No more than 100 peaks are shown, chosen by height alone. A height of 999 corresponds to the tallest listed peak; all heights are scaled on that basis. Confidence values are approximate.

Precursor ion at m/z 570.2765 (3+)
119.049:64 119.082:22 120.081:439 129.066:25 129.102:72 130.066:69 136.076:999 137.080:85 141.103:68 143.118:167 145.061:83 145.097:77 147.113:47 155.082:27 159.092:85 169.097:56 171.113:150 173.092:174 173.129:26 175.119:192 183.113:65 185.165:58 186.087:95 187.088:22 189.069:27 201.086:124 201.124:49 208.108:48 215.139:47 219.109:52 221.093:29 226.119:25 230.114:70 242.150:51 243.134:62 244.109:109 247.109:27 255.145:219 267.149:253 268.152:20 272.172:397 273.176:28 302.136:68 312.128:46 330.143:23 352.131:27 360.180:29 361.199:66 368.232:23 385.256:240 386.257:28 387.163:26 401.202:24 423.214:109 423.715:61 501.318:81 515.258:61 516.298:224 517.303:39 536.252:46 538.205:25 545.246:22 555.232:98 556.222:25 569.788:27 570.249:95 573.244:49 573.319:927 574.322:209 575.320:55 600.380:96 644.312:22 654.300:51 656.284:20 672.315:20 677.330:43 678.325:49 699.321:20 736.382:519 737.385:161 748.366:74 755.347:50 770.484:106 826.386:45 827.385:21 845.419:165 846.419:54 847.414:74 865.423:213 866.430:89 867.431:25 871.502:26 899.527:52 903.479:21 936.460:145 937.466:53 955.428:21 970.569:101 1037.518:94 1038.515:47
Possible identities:
* GSGQGWVTAEYGMLPR (very strong, 99%)
PTMs: none
Molecular formula: C75H113N21O23S
Theoretical neutral mass: 1707.8039 Da
Precursor mass error: +2.2 ppm
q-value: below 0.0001
Source protein: Ribonuclease PH (rph, A1AXY3)
Taxon: Paracoccus denitrificans
Stretches of unproven order: G1-S2, G3-Q4
Peaks accounted for: 175.119 y1, 272.172 y2, 385.256 y3, 516.298 y4, 573.319 y5, 736.382 y6, 865.423 y7, 936.460 y8, 1037.518 y9, 145.061 b2, 330.143 b4, 387.163 b5, 573.244 b6, 672.315 b7, 255.145 y2-NH3, 368.232 y3-NH3, 360.180 y6-NH3²⁺, 847.414 y7-H2O, 312.128 b4-H2O, 555.232 b6-H2O, 556.222 b6-NH3, 654.300 b7-H2O, 755.347 b8-H2O, 955.428 b10-H2O, 545.246 a6, 644.312 a7, 145.097 internal TA-CO, 155.082 internal TA-H2O, 173.092 internal TA, 173.129 internal VT-CO, 183.113 internal VT-H2O, 186.087 internal GQ, 189.069 internal GM, 201.086 internal AE, 201.124 internal VT, 221.093 internal YG, 244.109 internal GW, 302.136 internal TAE, 352.131 internal YGM, 401.202 internal VTAE, 136.076 imm(Y), 159.092 imm(W), 137.080 imm(Y) isotope, 273.176 y2 isotope, 386.257 y3 isotope, 517.303 y4 isotope, 574.322 y5 isotope, 575.320 y5 2nd isotope, 737.385 y6 isotope, 866.430 y7 isotope, 867.431 y7 2nd isotope, 937.466 y8 isotope, 1038.515 y9 isotope
Probably co-isolated: VAAEGLVGVAVR (2+, m/z 570.84): 171.113 b2, 242.150 b3, 501.318 y5, 600.380 y6, 770.484 y8, 899.527 y9, 970.569 y10

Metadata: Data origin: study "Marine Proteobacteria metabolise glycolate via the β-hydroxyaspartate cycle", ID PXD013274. Origin (species): Paracoccus denitrificans PD1222. The sample: strain: PD1222; material: cells; time: mid-exponential phase; extract: SDS lysate, tryptic peptides (SP3). The sample was digested using trypsin. MS instrument: Q Exactive.